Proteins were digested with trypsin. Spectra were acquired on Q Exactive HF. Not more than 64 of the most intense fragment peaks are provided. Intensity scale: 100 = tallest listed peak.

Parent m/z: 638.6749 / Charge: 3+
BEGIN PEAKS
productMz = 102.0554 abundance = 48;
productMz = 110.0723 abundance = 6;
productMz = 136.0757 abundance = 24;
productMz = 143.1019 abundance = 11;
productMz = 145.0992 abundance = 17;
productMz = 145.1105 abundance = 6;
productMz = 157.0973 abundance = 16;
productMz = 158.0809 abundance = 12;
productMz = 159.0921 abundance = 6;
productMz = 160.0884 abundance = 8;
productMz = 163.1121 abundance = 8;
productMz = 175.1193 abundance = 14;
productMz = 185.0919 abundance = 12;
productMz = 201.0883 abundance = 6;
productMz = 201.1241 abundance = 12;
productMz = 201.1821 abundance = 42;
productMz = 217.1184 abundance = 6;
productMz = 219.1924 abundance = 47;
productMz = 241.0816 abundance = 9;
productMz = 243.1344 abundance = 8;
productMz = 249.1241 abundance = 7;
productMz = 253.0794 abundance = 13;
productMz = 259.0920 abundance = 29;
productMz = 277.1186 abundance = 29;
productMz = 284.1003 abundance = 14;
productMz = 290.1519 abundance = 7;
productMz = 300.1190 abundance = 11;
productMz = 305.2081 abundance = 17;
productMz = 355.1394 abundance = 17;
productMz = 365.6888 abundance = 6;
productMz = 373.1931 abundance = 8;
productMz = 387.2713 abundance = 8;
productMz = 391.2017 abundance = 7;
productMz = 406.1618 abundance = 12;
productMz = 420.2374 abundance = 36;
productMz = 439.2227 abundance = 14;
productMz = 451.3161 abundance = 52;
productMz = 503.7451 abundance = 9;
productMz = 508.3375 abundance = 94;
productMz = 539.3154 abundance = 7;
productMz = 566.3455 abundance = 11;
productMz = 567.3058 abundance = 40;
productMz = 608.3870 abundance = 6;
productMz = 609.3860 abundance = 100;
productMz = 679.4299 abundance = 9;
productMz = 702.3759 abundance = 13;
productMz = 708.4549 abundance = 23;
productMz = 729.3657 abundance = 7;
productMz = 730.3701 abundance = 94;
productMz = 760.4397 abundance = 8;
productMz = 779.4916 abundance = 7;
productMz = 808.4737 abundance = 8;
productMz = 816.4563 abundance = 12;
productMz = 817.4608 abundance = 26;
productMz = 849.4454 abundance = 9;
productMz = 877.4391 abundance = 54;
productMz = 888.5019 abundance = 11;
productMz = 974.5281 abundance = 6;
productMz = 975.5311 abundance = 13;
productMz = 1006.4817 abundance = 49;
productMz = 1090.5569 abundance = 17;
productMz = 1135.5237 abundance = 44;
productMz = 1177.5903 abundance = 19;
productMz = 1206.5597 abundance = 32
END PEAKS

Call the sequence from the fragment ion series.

Charge 3+ and m/z 638.6749 put the neutral mass of the precursor at 1913.003 Da.

The y-ion series, read from the C-terminus, with a start of 19.018 (water plus a proton):
y1 451.3161: +432.2983 = K(+304.21)
y2 508.3375: +57.0214 = G
y3 609.3860: +101.0485 = T
y4 708.4549: +99.0689 = V
y5 779.4916: +71.0367 = A
How far from the last y ion to MH+? 1134.52 = a gap of unknown composition

In the b series, reading runs from the N-terminus and begins at a proton (1.007):
b1 420.2374: +419.2301 = D with the terminal +304.21
b2 567.3058: +147.0684 = F
b3 730.3701: +163.0643 = Y
b4 877.4391: +147.0690 = F
b5 1006.4817: +129.0426 = E
b6 1135.5237: +129.0420 = E
b7 1206.5597: +71.0360 = A

Assigned peptide (+304.21)-DFYFEEAVTGK(+304.21), theoretical mass 1913.003 Da.

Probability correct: 0.99
Annotated peaks:
mz,ion
102.0554,immonium E
136.0757,immonium Y
201.0883,internal EA
201.1241,internal VT
241.0816,internal EE-H2O
249.1241,internal FE-CO
259.0920,internal EE
277.1186,internal FE
406.1618,internal FEE
420.2374,b1
451.3161,y1
508.3375,y2
539.3154,a2
567.3058,b2
609.3860,y3
702.3759,a3
708.4549,y4
730.3701,b3
779.4916,y5
849.4454,a4
877.4391,b4
1006.4817,b5
1135.5237,b6
1206.5597,b7